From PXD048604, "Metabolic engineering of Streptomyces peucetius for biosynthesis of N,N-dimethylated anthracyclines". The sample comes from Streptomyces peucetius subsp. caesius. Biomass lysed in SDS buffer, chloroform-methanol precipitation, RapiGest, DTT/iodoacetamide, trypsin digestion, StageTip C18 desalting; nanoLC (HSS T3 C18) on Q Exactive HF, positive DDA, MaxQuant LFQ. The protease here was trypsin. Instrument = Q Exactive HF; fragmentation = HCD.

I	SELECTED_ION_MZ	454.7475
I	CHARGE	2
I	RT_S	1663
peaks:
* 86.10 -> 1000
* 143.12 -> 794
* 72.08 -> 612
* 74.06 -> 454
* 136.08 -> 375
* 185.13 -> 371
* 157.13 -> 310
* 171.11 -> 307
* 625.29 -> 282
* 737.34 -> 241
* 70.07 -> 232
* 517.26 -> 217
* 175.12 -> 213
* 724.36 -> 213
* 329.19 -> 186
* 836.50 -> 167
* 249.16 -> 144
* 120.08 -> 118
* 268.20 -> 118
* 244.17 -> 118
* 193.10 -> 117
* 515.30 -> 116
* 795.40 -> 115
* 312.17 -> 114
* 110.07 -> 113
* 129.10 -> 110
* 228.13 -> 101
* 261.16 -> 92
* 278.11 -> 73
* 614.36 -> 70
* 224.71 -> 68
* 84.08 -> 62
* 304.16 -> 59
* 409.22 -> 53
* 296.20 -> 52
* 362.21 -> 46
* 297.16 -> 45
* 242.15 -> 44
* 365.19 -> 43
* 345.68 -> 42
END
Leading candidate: IAVSEYAR
Certainty: 99%
Chemical formula: C40H65N11O13; Calculated monoisotopic mass: 907.4763 Da; Error: +4.5 ppm; Explained intensity: 44%; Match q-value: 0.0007; Protein's organism: Streptomyces peucetius; Measured neutral mass: 907.480 Da
Peak identities: 175.12 [y1]; 409.22 [y3]; 625.29 [y5]; 724.36 [y6]; 795.40 [y7]; 185.13 [b2]; 157.13 [a2]; 72.08 [imm(V)]; 86.10 [imm(L/I)]; 136.08 [imm(Y)]
Apparently also in the isolation window: AVGYGMPGR/2 at m/z 454.23, with 171.11 [b2]; 228.13 [b3]; 329.19 [y3]; 517.26 [y5]; 737.34 [y7]